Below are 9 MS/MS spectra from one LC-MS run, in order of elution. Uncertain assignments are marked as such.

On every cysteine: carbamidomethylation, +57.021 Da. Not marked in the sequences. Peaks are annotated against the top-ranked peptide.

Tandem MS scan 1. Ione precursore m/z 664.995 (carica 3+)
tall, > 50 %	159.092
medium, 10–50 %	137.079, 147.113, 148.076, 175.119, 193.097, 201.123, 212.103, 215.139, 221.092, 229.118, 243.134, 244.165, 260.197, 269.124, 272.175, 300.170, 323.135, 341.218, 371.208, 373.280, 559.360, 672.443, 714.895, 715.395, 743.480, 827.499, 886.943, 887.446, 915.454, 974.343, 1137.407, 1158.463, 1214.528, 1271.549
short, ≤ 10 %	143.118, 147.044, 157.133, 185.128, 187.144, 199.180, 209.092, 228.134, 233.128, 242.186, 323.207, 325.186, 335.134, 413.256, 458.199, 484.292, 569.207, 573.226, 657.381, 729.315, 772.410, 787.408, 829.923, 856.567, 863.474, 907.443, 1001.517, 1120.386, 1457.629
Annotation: y1 +K at 147.113, y2 +L at 260.197, y3 +L at 373.280, y3^2 at 187.144, y4 +W at 559.360, y11^2 at 657.381, y12^2 +D at 714.895, y13^2 +D at 772.410, y14^2 +D at 829.923, y15^2 +N at 886.943, y16^2 +G at 915.454, b2 +YG at 221.092, b3 +N at 335.134, y2-H2O at 242.186, a2 at 193.097, internal-WLL at 413.256, internal-DDRA at 458.199, immonium W at 159.092, y12^2+i at 715.395, y15^2+i at 887.446
Putative IDs: {"YGNDDDRAD[+14.0157]EIGVWLLK": 0.35, "YGNDDDR[+14.0157]ADEIGVWLLK": 0.30, "YGNDDDRADE[+14.0157]IGVWLLK": 0.15}
Localization is not certain.

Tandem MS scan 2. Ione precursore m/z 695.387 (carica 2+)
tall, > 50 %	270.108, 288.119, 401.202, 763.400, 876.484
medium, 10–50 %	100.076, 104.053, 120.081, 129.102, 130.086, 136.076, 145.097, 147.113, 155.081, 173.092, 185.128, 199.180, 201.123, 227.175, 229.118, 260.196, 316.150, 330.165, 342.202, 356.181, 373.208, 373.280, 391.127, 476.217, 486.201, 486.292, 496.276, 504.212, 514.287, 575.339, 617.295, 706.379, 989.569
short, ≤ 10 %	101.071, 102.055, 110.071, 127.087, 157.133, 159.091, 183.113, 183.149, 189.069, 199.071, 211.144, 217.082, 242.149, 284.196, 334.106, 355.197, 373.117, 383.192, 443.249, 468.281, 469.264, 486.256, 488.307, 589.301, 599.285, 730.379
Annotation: -
Putative IDs: none found

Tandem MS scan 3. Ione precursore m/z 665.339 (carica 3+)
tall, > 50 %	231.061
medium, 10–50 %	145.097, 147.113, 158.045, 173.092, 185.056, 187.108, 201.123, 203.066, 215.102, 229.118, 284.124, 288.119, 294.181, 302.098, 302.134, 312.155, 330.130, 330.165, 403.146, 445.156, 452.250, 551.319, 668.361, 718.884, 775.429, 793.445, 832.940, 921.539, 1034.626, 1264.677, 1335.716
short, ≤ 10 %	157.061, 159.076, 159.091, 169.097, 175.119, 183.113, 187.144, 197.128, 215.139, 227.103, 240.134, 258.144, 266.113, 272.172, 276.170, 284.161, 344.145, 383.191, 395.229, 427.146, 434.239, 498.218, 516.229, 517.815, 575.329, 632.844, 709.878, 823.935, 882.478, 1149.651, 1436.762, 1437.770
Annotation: y1 +K at 147.113, y2 +F at 294.181, y3 +T at 395.229, y4 +G at 452.250, y5 +V at 551.319, y7 +EL at 793.445, y8 +K at 921.539, y9 +L at 1034.626, y9^2 at 517.815, y10 +D at 1149.651, y10^2 at 575.329, y11 +D at 1264.677, y11^2 at 632.844, y12 +A at 1335.716, y12^2 at 668.361, y13 +T at 1436.762, y13^2 at 718.884, y14^2 +L at 775.429, y15^2 +D at 832.940, y16^2 +V at 882.478, b2 +N[+0.9840]D at 231.061, b3 +V at 330.130, b4 +D at 445.156, y2-H2O at 276.170, y4-H2O at 434.239, y13-H2O^2 at 709.878, y15-H2O^2 at 823.935, b4-H2O at 427.146, a2 at 203.066, a3 at 302.134, internal-TA-CO at 145.097, internal-GT at 159.076, internal-TA at 173.092, internal-DV-CO at 187.108, internal-LT-CO at 187.144, internal-LT-H2O at 197.128, internal-DL-CO at 201.123, internal-DV at 215.102, internal-LT at 215.139, internal-DL at 229.118, internal-KE-H2O at 240.134, internal-KE at 258.144, internal-TAD at 288.119, internal-ADD at 302.098, internal-DLT-H2O at 312.155, internal-DLT at 330.165, internal-DDL at 344.145, internal-TADD at 403.146, y13+i at 1437.770
Putative IDs: {"N[+0.9840]DVDLTADDLKELVGTFK": 0.98}

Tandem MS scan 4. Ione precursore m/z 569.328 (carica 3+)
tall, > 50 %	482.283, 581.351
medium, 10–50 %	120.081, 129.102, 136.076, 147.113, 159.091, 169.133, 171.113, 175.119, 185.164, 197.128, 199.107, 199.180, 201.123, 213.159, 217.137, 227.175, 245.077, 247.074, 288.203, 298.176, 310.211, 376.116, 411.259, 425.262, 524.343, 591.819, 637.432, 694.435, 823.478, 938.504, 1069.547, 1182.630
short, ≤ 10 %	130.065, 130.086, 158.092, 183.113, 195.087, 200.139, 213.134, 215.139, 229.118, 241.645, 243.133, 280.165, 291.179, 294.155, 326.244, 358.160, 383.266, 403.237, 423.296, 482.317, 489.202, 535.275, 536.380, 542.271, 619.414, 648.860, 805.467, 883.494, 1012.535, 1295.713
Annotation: y1 +R at 175.119, y9 at 1069.547, y9^2 at 535.275, y10 +I at 1182.630, y10^2 at 591.819, b2 +VL at 213.159, b3 +P at 310.211, b4 +L at 423.296, b5 +T at 524.343, b6 +I at 637.432, y1-NH3 at 158.092, b6-H2O at 619.414, a2 at 185.164, internal-IPS-H2O at 280.165, internal-IPS at 298.176, immonium F at 120.081
Putative IDs: {"VLPLTITSDFIPSFR": 0.40}

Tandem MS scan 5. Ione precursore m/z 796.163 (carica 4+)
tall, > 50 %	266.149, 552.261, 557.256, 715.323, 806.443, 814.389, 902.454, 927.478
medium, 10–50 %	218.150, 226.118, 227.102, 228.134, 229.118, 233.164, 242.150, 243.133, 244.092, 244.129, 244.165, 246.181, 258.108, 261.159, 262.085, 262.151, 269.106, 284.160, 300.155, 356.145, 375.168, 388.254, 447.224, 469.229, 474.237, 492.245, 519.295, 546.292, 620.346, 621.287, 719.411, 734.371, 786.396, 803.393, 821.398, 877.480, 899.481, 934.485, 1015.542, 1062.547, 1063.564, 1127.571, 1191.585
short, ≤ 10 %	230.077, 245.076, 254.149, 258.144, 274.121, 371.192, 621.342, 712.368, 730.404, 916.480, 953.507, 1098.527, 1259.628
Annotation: y2 +VK at 246.181, y4 +CL at 519.295, y5 +T at 620.346, y6 +V at 719.411, y7 +S at 806.443, y8 +A at 877.480, y9 +W at 1063.564, y20^2 at 1127.571, b2 +HM at 269.106, b4^2 +PS at 227.102, b5 +V at 552.261, b6 +Y at 715.323, b7 +V at 814.389, b8 +L at 927.478, a7 at 786.396, a8 at 899.481, internal-ASV at 258.144, internal-PPA at 266.149, internal-PSV at 284.160, internal-PEE at 356.145, internal-LQE at 371.192, internal-TCL at 375.168, internal-PSVY at 447.224, internal-PEEL at 469.229, internal-VTCL at 474.237, internal-PPAPE at 492.245, internal-PSVYV at 546.292, internal-PPAPEE at 621.287
Putative IDs: {"HMPSVYVLPPAPEELSLQEWASVTCLVK isolated at M+1": 0.90}

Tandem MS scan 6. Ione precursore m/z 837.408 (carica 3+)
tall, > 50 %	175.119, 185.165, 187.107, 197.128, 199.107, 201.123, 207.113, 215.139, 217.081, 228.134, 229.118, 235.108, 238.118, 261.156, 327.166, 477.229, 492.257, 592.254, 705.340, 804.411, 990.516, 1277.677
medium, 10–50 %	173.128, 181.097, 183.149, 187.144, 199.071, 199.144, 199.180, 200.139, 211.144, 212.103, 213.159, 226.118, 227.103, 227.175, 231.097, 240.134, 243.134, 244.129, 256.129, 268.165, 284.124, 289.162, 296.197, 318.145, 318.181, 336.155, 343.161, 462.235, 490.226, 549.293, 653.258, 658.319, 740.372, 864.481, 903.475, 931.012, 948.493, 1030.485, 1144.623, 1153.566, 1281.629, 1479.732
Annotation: y2 +NK at 261.156, y4 +TD at 477.229, y5 +D at 592.254, y6 +L at 705.340, y7 +V at 804.411, y8 +V at 903.475, y9 +S at 990.516, y10 +Y at 1153.566, y12 +GA at 1281.629, y14 +PT at 1479.732, y14^2 at 740.372, y18^2 at 948.493, b2 +SF at 235.108, b3 +T at 336.155, b9 at 1030.485, y2-NH3 at 244.129, b3-H2O at 318.145, b6-H2O at 653.258, a2 at 207.113, internal-PTG-H2O at 238.118, internal-PTG at 256.129, internal-GFL at 318.181, internal-PTGA at 327.166, internal-PTGAY at 490.226
Putative IDs: {"SFTDYGFLVPTGAYSVVLDTDNK isolated at M+1": 0.99}

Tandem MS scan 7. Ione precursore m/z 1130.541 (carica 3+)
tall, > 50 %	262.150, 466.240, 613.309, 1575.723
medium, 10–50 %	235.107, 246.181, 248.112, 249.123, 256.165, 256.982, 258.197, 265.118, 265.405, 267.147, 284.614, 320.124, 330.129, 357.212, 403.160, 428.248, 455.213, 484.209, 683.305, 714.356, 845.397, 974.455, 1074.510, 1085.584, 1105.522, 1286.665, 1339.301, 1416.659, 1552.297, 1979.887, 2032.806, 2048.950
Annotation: y2 +SR at 262.150, y4 +GF at 466.240, y5 +F at 613.309, y6 +T at 714.356, y7 +M at 845.397, y9 +TQ at 1074.510, y14 at 1575.723, b3 +AAI at 256.165, b4 +T at 357.212, b5 +A at 428.248, b11 at 1085.584, internal-FS at 235.107, internal-TF at 249.123, internal-EAE at 330.129
Putative IDs: {"AAITADKIATEAEFFSFGTN[+0.9840]DLTQMTFGFSR isolated at M+1": 0.65, "AAITADKIATEAEFFSFGTNDLTQMTFGFSR isolated at M+2": 0.20}
Either deamidation, or the instrument picked a heavier isotope.

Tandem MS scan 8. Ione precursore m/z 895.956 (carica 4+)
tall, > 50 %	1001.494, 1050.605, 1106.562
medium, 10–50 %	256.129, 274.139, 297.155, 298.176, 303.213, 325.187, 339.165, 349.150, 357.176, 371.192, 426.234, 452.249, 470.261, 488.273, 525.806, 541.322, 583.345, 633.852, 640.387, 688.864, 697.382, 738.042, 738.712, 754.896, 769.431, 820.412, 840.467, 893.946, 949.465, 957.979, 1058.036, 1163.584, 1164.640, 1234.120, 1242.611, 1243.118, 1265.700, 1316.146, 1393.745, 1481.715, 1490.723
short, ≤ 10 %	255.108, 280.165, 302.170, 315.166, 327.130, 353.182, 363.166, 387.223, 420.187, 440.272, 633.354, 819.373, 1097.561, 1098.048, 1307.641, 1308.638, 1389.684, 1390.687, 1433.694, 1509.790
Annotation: y2 +KR at 303.213, y3 +H at 440.272, y4 +T at 541.322, y5 +V at 640.387, y6 +E at 769.431, y7 +A at 840.467, y9 +PL at 1050.605, y9^2 at 525.806, y10 +N at 1164.640, y11 +T at 1265.700, y11^2 at 633.354, y12 +Q at 1393.745, y12^2 at 697.382, y13^2 +D at 754.896, y14^2 +M at 820.412, y15^2 +F at 893.946, y16^2 +Q at 957.979, y17^2 +S at 1001.494, y18^2 +L at 1058.036, y19^2 +P at 1106.562, y19^3 at 738.042, y20^2 +N at 1163.584, y22^2 +GT at 1242.611, y23^2 +F at 1316.146, y24^2 +F at 1389.684, b3 +TIS at 302.170, b5 +SV at 488.273, y12-NH3^2 at 688.864, y16-NH3^2 at 949.465, y19-H2O^2 at 1097.561, y19-NH3^2 at 1098.048, y23-NH3^2 at 1307.641, y26-NH3^2 at 1481.715, b4-H2O at 371.192, b5-H2O at 470.261, b6-H2O at 583.345, internal-SSV-H2O at 256.129, internal-SSV at 274.139, internal-PLS-H2O at 280.165, internal-INS-H2O at 297.155, internal-PLS at 298.176, internal-INS at 315.166, internal-NPL at 325.187, internal-NSF at 349.150, internal-SQF at 363.166, internal-ISSV at 387.223, internal-FGTN at 420.187, internal-TNPL at 426.234, y11^2+i at 633.852, y22^2+i at 1243.118
Putative IDs: {"TISSVINSFFGTNPLSQFMDQTNPLAEVTHKR isolated at M+1": 0.80, "TISSVIN[+0.9840]SFFGTNPLSQFMDQTNPLAEVTHKR": 0.20}
Either deamidation, or the instrument picked a heavier isotope.

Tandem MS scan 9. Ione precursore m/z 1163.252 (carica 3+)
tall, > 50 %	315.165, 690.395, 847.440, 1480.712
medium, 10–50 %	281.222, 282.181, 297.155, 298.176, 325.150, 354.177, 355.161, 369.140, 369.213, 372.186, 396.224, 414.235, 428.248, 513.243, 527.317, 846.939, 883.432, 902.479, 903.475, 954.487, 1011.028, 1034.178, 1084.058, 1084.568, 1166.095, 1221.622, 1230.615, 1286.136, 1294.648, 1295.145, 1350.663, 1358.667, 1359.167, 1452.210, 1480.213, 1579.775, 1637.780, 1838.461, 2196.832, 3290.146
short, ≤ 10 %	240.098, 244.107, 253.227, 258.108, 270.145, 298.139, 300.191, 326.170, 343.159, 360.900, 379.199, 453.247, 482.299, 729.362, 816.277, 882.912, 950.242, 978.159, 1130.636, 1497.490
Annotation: y6 at 690.395, y8 +PD at 902.479, y15^2 at 846.939, y19^2 at 1084.058, y22^2 +Q[+0.9840]EY at 1294.648, y23^2 +E at 1359.167, y24^2 +W at 1452.210, y25^2 +G at 1480.712, y28^2 +SNL at 1637.780, b3 +VIS at 300.191, b4 +N at 414.235, b5 +L at 527.317, y21-NH3^2 at 1221.622, y22-NH3^2 at 1286.136, y23-NH3^2 at 1350.663, b3-H2O at 282.181, b4-H2O at 396.224, internal-GW at 244.107, internal-ISN-H2O at 297.155, internal-ISN at 315.165, internal-PDL at 326.170, internal-SNLG at 372.186, internal-ISNL at 428.248, y15^2+i at 847.440, y8+i at 903.475, y19^2+i at 1084.568, y22^2+i at 1295.145
Putative IDs: {"VISNLGWEQ[+0.9840]EYFLVDESLYAARPDLMLTGR isolated at M+1": 0.90}

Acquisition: The peptides result from digestion with trypsin. Instrument = Q Exactive; fragmentation = HCD.